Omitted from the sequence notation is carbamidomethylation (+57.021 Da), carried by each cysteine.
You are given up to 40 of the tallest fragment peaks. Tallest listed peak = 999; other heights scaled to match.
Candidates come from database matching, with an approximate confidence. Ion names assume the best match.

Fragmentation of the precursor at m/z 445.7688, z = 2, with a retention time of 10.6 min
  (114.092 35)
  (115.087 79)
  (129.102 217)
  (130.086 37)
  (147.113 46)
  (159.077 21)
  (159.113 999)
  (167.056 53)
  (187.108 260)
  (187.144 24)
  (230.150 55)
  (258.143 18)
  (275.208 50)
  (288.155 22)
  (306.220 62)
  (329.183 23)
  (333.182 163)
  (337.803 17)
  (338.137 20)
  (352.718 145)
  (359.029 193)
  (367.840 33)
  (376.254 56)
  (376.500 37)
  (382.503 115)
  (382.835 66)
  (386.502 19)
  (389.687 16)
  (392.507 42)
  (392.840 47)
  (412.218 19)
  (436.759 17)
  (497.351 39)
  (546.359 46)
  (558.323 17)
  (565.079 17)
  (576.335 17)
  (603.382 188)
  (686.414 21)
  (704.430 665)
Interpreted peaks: {"147.113": "y1 +K", "275.208": "y2 +K", "376.254": "y3 +T", "546.359": "y5 +VA", "603.382": "y6 +G", "704.430": "y7 +T", "352.718": "y7(2+)", "187.108": "b2 +SV", "288.155": "b3 +T", "129.102": "y1-H2O", "130.086": "y1-NH3", "686.414": "y7-H2O", "159.113": "a2", "436.759": "precursor-H2O(2+)", "159.077": "int(TG)", "230.150": "int(TK)", "258.143": "int(VTG)", "329.183": "int(TGVA)"}
Best hit: SVTGVATKK - very strong, 99%
Chemical formula: C38H71N11O13; Calculated mass: 889.5233 Da; Mass error: -0.3 ppm; Bonds covered: 6 of 8; Source protein: BEN domain-containing protein 5 (BEND5, Q7L4P6); Position in protein: 342-350; Species: Homo sapiens; Neutral mass: 889.523 Da; Order not fixed by the main ion series: S1-V2, V5-A6

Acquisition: Origin (species): Homo sapiens. MS/MS fragmentation: HCD.